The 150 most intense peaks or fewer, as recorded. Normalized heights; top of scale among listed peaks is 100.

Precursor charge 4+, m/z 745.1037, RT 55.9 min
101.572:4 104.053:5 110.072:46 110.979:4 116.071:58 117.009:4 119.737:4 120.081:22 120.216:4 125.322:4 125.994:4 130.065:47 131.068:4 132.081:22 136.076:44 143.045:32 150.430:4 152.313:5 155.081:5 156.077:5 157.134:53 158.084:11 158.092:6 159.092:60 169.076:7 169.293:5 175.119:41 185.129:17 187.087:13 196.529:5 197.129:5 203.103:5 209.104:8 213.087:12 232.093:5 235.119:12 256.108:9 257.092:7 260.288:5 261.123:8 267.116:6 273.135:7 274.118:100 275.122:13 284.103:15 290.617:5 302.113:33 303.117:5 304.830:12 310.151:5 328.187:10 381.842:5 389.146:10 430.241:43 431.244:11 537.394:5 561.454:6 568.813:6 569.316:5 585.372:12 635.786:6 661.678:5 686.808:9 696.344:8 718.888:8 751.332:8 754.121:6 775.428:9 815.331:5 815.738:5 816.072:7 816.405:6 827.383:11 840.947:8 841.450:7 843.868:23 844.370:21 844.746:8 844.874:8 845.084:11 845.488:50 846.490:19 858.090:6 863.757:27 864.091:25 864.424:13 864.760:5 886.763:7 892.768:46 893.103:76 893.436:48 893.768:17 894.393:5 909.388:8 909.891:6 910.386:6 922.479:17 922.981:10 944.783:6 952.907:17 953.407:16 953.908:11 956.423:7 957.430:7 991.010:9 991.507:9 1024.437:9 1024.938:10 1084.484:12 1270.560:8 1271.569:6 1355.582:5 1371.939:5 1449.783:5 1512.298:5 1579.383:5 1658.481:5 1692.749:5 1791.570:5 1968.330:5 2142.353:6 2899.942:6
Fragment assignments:
m/z 175.119: y1 +R
m/z 585.372: y5
m/z 845.488: y7 +PY
m/z 328.187: y8^3 +H
m/z 568.813: y10^2 +GP
m/z 718.888: y14^2
m/z 775.428: y15^2 +L
m/z 840.947: y16^2 +M
m/z 922.479: y17^2 +Y
m/z 991.010: y18^2 +H
m/z 815.738: y22^3
m/z 844.746: y23^3 +S
m/z 863.757: y24^3 +G
m/z 892.768: y25^3 +S
m/z 302.113: b2 +DW
m/z 389.146: b3 +S
m/z 158.092: y1-NH3
m/z 284.103: b2-H2O
m/z 274.118: a2
m/z 155.081: int. GP
m/z 209.104: int. AH
m/z 232.093: int. SGS
m/z 235.119: int. PH
m/z 261.123: int. PY
m/z 310.151: int. TAH
m/z 104.053: M immonium
m/z 110.072: H immonium
m/z 136.076: Y immonium
m/z 159.092: W immonium
m/z 275.122: a2 isotope
m/z 303.117: b2 isotope
m/z 569.316: y10^2 isotope
m/z 816.072: y22^3 isotope
m/z 816.405: y22^3 2nd isotope
m/z 841.450: y16^2 isotope
m/z 845.084: y23^3 isotope
m/z 846.490: y7 isotope
m/z 864.091: y24^3 isotope
m/z 864.424: y24^3 2nd isotope
m/z 864.760: y24^3 3rd isotope
m/z 893.103: y25^3 isotope
m/z 893.436: y25^3 2nd isotope
m/z 893.768: y25^3 3rd isotope
m/z 922.981: y17^2 isotope
m/z 991.507: y18^2 isotope
Best match: DWSGSYETAHYMLGTAAGPHPYPTIVR (0.99)
Modifications: none
Theoretical neutral mass: 2976.3865 Da
Precursor mass error: -0.3 ppm
Matched intensity: 53%
Cleavages seen: 14 of 26
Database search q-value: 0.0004
Taxon: Escherichia coli

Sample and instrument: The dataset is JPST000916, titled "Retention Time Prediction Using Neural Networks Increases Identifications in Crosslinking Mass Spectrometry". The sample was prepared from Escherichia coli. Sample details: strain: K-12 BW25113; material: cell lysate (soluble high molecular weight proteome); treatment: crosslinked with disuccinimidyl suberate; extract: SEC fractions pooled, SCX and hSAX fractionation; fraction: SCX 18, hSAX 10. Proteins were cut into peptides with trypsin. Acquired on Q Exactive.